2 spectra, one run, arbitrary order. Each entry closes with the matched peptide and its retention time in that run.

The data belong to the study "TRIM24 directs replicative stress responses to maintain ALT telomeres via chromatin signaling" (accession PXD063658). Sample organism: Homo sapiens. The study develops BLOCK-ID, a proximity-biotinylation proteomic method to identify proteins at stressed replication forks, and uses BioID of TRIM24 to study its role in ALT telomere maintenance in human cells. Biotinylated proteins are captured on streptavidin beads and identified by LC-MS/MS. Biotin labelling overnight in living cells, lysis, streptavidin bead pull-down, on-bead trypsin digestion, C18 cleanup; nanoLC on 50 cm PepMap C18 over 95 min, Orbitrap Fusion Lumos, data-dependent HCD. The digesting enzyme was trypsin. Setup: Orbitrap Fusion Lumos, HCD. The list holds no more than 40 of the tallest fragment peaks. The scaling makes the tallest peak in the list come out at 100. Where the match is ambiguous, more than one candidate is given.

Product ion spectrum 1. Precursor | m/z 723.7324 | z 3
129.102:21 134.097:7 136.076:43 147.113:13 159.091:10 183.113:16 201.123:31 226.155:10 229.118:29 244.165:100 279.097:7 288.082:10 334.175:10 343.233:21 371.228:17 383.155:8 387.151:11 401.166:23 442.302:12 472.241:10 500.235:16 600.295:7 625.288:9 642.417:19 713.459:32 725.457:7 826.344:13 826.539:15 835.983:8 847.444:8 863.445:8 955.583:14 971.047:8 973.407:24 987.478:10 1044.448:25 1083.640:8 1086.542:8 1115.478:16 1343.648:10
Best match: LDGDVLMKDVQEIATVVVPK
Match confidence: very high
Marked peaks:
147.113: y1
244.165: y2
343.233: y3
442.302: y4
642.417: y6
713.459: y7
826.539: y8
955.583: y9
1083.640: y10
971.047: y18 2+
229.118: b2
401.166: b4
500.235: b5
987.478: b9
1086.542: b10
1343.648: b12
129.102: y1-H2O
226.155: y2-H2O
383.155: b4-H2O
201.123: a2
472.241: a5
288.082: internal DGD
371.228: internal ATVV
387.151: internal DGDV
Elution time: 111.9 minutes

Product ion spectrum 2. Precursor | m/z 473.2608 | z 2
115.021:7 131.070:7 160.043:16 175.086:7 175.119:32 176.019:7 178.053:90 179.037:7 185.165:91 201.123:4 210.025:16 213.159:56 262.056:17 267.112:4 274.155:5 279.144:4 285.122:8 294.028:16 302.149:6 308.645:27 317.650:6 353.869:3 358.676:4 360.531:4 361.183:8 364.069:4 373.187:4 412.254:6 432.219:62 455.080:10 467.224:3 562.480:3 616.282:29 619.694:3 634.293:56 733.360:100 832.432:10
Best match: LVVW(ox)AADR
Match confidence: high
Marked peaks:
175.119: y1
361.183: y3
432.219: y4
634.293: y5
317.650: y5 2+
733.360: y6
832.432: y7
213.159: b2
616.282: y5-H2O
308.645: y5-H2O 2+
185.165: a2
274.155: internal VW(ox)-CO
302.149: internal VW(ox)
373.187: internal VW(ox)A
Elution time: 43.3 minutes